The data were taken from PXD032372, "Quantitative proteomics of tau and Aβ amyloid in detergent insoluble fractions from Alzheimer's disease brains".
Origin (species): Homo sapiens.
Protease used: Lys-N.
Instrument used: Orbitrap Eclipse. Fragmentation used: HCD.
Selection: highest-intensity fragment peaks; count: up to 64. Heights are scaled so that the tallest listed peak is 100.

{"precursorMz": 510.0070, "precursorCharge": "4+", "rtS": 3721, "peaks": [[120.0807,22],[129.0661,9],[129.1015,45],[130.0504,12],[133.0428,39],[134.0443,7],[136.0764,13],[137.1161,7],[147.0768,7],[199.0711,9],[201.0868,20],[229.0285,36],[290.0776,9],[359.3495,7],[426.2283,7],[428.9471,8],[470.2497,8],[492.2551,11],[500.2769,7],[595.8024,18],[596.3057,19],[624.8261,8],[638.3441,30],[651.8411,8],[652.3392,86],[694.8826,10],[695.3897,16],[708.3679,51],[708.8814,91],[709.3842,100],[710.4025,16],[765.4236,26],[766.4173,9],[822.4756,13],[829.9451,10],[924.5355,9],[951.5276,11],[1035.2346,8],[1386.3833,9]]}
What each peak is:
133.0428 → imm C(cam)
134.0443 → imm C(cam) iso1
201.0868 → y2-H2O
595.8024 → b10^2+
596.3057 → b10^2+ iso1
652.3392 → b11^2+
708.3679 → b6
708.8814 → b12^2+
709.3842 → b12^2+ iso1
765.4236 → b13^2+
829.9451 → b14^2+
Peptide: KDHIVDPRDNILIEC(cam)EA
ID confidence: highly likely
Modified residues: carbamidomethylation on C15 | Calculated monoisotopic mass: 2035.9997 Da | Mass error: -0.4 ppm | From protein: Neurofascin (NFASC, O94856) | Protein positions: 49-65 | Neutral mass: 2035.999 Da | Residues whose order the peaks leave open: K1-D6, P7-N10, C15-A17